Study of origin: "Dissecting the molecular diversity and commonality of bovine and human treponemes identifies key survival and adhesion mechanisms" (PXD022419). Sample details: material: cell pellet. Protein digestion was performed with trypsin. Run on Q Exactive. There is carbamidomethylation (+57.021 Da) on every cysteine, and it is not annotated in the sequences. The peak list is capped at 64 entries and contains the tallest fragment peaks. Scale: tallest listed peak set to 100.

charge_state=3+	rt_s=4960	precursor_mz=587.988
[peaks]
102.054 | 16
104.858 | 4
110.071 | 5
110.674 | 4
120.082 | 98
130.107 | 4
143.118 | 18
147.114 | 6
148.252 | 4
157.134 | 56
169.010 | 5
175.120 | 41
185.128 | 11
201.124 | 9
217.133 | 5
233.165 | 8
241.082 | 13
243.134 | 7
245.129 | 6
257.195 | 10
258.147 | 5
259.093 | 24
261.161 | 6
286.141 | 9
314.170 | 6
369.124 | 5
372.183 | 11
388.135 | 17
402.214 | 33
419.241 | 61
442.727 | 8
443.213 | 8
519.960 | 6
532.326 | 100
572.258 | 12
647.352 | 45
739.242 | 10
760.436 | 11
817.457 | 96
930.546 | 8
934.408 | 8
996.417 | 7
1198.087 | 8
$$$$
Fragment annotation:
mz,ion
175.120,y1 +R
419.241,y3 +PF
532.326,y4 +I
647.352,y5 +D
760.436,y6 +L
817.457,y7 +G
930.546,y8 +I
185.128,b2 +AI
314.170,b3 +E
443.213,b4 +E
572.258,b5 +E
402.214,y3-NH3
157.134,a2
217.133,int. PF-CO
233.165,int. LF-CO
241.082,int. EE-H2O
243.134,int. IE
245.129,int. PF
259.093,int. EE
261.161,int. LF
286.141,int. GLD
388.135,int. EEE
102.054,immonium E
120.082,immonium F
Candidate sequences:
1. AIEEELFIGLDIPFR, firm
Molecular formula: C83H128N18O24
Share of listed intensity explained: 84%
Bond coverage: 11 of 14
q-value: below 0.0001
Neutral mass: 1760.942 Da
Order taken from the database: A1-I2, L6-F7, P13-F14